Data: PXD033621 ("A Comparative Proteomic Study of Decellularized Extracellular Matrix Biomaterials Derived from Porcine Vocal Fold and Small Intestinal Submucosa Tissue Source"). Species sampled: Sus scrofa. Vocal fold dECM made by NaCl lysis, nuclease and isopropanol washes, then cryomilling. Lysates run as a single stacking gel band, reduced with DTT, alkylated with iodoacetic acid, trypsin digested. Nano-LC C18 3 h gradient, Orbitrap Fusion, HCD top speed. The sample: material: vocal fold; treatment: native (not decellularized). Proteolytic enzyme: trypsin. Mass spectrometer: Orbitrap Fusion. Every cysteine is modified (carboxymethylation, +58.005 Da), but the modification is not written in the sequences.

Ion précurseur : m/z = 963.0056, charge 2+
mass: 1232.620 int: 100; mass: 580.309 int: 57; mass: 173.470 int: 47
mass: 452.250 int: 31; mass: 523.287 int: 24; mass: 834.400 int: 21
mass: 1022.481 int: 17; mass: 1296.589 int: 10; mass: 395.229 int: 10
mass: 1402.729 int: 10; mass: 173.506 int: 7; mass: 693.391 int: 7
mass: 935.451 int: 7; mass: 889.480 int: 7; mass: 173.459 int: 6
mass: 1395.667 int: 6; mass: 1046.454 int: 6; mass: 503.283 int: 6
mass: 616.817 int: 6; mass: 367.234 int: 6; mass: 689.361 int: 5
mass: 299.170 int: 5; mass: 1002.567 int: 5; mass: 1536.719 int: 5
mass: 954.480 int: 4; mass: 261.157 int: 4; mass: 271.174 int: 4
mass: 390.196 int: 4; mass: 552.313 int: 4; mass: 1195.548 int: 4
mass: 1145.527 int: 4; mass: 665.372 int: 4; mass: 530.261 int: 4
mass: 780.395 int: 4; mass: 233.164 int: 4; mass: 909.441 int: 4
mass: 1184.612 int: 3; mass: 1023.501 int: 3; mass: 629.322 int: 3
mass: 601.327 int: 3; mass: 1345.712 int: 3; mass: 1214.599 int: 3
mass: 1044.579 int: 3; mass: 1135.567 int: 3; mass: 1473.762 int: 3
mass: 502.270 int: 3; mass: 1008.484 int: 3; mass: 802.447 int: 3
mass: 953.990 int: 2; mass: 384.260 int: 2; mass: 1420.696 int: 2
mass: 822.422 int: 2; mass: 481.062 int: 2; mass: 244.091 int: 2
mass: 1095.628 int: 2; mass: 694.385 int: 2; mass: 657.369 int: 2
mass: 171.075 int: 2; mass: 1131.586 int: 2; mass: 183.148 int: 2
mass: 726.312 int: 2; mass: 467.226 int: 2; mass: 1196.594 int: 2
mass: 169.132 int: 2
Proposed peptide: [-17.0265]-QAVLGAGLPISTPCTTINK
ID confidence: confident
Other possibilities: nothing close
Modified residues: cyclisation to pyroglutamate on the N-terminus
Chemical formula: C84H141N21O28S
Precursor error: -0.5 ppm
Explained intensity: 60%
Bond coverage: 10 of 18
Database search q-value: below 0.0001
Protein: Acetyl-CoA acetyltransferase, mitochondrial (ACAT1, A0A4X1UYA3)
Residues: 153-171
Protein's organism: Sus scrofa
Measured neutral mass: 1923.997 Da
Order not fixed by the main ion series: Q1-L4, P13-I17, N18-K19
Interpreted peaks: 261.16 = y2+, 834.40 = y7+, 935.45 = y8+, 1022.48 = y9+, 1135.57 = y10+, 1232.62 = y11+, 616.82 = y11++, 1345.71 = y12+, 1402.73 = y13+, 1473.76 = y14+, 395.23 = b4+, 452.25 = b5+, 523.29 = b6+, 580.31 = b7+, 693.39 = b8+, 1214.60 = y11-H2O+, 367.23 = a4+, 552.31 = a7+, 299.17 = int. LGAG
Likely also present: FLQDCQELSLWINEK, 2+, precursor 962.46. Ions: 390.20 = y3+, 503.28 = y4+, 689.36 = y5+, 802.45 = y6+, 889.48 = y7+, 1002.57 = y8+